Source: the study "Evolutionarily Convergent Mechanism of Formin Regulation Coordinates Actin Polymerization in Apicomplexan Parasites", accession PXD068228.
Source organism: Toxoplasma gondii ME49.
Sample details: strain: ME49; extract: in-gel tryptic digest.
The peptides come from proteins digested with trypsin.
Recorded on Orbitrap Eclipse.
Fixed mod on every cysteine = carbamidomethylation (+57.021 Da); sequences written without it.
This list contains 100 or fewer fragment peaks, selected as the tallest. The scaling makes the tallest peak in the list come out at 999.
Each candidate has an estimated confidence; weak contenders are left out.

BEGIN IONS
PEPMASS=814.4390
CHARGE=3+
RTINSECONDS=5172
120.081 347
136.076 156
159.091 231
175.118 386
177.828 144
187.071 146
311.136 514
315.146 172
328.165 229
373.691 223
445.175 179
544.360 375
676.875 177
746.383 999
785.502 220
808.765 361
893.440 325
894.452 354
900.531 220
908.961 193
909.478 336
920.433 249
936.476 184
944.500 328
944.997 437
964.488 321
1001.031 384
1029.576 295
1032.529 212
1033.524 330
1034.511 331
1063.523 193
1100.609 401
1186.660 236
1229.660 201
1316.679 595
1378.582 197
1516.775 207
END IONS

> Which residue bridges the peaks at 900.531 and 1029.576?
The gap is 129.045, which matches glutamate (E), residue mass 129.043.

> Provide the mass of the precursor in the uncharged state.
The calculation (m/z − 1.00728) × 3 returns 2440.295 Da.

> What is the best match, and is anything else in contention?
1) QAQLLAAQTSLSEAEDQLGALKR: 99%

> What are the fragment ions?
{"175.118": "y(1)+", "311.136": "b(3)-NH3+", "328.165": "b(3)+", "544.360": "y(5)+", "785.502": "y(7)+", "808.765": "parent-NH3+++", "900.531": "y(8)+", "908.961": "y(17)++", "944.500": "y(18)++", "944.997": "y(18)++ M+1", "1001.031": "y(19)++", "1029.576": "y(9)+", "1100.609": "y(10)+", "1229.660": "y(11)+", "1316.679": "y(12)+", "1516.775": "y(14)+"}

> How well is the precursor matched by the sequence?
+1.2 ppm, based on a calculated m/z of 814.4380.